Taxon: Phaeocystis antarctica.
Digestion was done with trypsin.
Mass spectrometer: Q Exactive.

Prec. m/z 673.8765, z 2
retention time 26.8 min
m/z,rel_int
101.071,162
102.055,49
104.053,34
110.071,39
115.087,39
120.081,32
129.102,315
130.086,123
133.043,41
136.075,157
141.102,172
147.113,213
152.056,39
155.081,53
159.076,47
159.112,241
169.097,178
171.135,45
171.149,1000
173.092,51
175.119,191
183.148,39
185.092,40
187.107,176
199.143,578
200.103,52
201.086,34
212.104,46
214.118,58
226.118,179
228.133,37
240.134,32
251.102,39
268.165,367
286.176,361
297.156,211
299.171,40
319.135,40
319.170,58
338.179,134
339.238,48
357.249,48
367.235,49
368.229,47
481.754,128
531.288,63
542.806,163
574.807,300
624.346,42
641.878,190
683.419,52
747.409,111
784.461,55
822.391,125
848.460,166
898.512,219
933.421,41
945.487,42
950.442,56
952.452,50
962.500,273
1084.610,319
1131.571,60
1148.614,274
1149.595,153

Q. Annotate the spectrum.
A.
y1: 147.113
y3: 357.249
y6: 747.409
y7: 848.460
y8: 962.500
y8++: 481.754
y9++: 531.288
y10: 1148.614
y10++: 574.807
y11++: 624.346
b2: 199.143
b3: 286.176
y1-H2O: 129.102
y1-NH3: 130.086
y3-H2O: 339.238
y6-CH4SO: 683.419
y7-CH4SO: 784.461
y8-CH4SO: 898.512
y8-NH3: 945.487
y10-CH4SO: 1084.610
y10-NH3: 1131.571
y10-CH4SO++: 542.806
b3-H2O: 268.165
b4-H2O: 367.235
a2: 171.149
p-CH4SO++: 641.878
internal VS-CO: 159.112
internal VS-H2O: 169.097
internal VS: 187.107
internal VN: 214.118
immonium M: 104.053

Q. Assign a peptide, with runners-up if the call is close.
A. VVSVNTSM[Oxidation]RPLK, very high, 99%

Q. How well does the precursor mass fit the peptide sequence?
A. The calculated value is m/z 673.8767, and the resulting error is -0.2 ppm.